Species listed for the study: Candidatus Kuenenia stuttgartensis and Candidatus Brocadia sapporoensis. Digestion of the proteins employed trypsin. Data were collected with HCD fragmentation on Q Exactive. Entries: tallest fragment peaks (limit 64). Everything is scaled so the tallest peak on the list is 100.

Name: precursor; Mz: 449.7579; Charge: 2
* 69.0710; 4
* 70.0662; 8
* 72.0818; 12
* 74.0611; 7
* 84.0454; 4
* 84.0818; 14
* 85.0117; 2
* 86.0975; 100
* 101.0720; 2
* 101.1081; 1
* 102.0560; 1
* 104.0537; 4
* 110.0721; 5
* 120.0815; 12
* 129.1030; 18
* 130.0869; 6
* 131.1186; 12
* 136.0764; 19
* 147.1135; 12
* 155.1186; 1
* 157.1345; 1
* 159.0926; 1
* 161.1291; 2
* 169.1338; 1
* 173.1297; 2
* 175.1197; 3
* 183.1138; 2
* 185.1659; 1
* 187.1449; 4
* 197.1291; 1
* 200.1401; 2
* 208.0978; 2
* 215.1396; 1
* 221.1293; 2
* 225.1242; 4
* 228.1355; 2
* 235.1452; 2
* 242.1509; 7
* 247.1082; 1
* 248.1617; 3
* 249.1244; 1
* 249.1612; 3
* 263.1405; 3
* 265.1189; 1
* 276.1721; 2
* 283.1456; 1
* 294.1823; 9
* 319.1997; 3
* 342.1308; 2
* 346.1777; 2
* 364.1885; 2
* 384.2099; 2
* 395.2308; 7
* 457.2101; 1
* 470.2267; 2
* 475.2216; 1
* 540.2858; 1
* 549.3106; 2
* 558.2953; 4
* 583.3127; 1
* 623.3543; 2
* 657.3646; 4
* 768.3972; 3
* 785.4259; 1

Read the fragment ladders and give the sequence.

The precursor ion at m/z 449.7579 carries charge 2+, so its neutral mass is 897.501 Da.

Start at 19.018 (water plus a proton) and follow the y series from the C-terminus:
y1 147.1135: +128.0957 = K
y2 294.1823: +147.0688 = F
y3 395.2308: +101.0485 = T
y4 558.2953: +163.0645 = Y
y5 657.3646: +99.0693 = V
y6 785.4259: +128.0613 = Q
Beyond the last y ion, up to the whole peptide (MH+): 113.08 = L/I

The spectrum matches IQVYTFK, whose calculated mass is 897.496 Da. Note that the steps do not separate L from I.

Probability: 0.99
Assignments: 72.0818 -> immonium V; 74.0611 -> immonium T; 84.0454 -> immonium Q-NH3; 84.0818 -> immonium K-NH3; 86.0975 -> immonium L/I; 101.0720 -> immonium Q; 101.1081 -> immonium K; 120.0815 -> immonium F; 129.1030 -> y1-H2O; 130.0869 -> y1-NH3; 136.0764 -> immonium Y; 147.1135 -> y1; 200.1401 -> int. QV-CO; 221.1293 -> int. TF-CO; 225.1242 -> b2-NH3; 228.1355 -> int. QV; 235.1452 -> int. VY-CO; 242.1509 -> b2; 247.1082 -> int. YT-H2O; 249.1244 -> int. TF; 263.1405 -> int. VY; 265.1189 -> int. YT; 276.1721 -> y2-H2O; 294.1823 -> y2; 346.1777 -> int. VYT-H2O; 364.1885 -> int. VYT; 384.2099 -> y6-H2O++; 395.2308 -> y3; 540.2858 -> y4-H2O; 558.2953 -> y4; 657.3646 -> y5; 768.3972 -> y6-NH3; 785.4259 -> y6